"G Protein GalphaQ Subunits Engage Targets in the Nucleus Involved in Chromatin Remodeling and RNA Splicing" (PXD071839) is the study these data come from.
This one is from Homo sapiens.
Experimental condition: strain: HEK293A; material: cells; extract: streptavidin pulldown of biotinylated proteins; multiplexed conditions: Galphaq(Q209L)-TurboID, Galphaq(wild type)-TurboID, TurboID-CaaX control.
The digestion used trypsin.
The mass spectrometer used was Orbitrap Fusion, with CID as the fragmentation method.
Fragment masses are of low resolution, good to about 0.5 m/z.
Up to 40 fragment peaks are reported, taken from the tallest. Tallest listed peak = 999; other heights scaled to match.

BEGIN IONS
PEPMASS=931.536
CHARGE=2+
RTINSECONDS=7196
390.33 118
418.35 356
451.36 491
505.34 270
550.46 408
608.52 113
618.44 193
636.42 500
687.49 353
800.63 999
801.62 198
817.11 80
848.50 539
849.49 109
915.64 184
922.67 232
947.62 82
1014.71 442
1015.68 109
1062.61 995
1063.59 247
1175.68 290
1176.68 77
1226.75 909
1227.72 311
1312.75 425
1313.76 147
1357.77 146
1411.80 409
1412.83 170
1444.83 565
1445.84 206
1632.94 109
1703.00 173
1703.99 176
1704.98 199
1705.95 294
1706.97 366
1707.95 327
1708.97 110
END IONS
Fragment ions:
y1 +K[+304.2071]	451.36
y2 +V	550.46
y3 +H	687.49
y4 +L	800.63
y5 +D	915.64
y6 +V	1014.71
y8 +PD	1226.75
y9 +M	1357.77
y10 +S	1444.83
b1 +[+304.2071]-I	418.35
b2 +S	505.34
b3 +M	636.42
b5 +PD	848.50
b6 +V	947.62
b7 +D	1062.61
b8 +L	1175.68
b9 +H	1312.75
b10 +V	1411.80
b3-H2O	618.44
a1	390.33
a3	608.52
p-H2O^2	922.67
y4 M+1	801.62
b5 M+1	849.49
y6 M+1	1015.68
b7 M+1	1063.59
b8 M+1	1176.68
y8 M+1	1227.72
b9 M+1	1313.76
b10 M+1	1412.83
y10 M+1	1445.84
Interpretation: [+304.2071]-ISMPDVDLHVK[+304.2071] (secure, 99%)
Mods: a TMTpro tag on the N-terminus and a TMTpro tag on K11 | Theoretical neutral mass: 1861.0629 Da | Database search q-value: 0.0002 | Taxon: Homo sapiens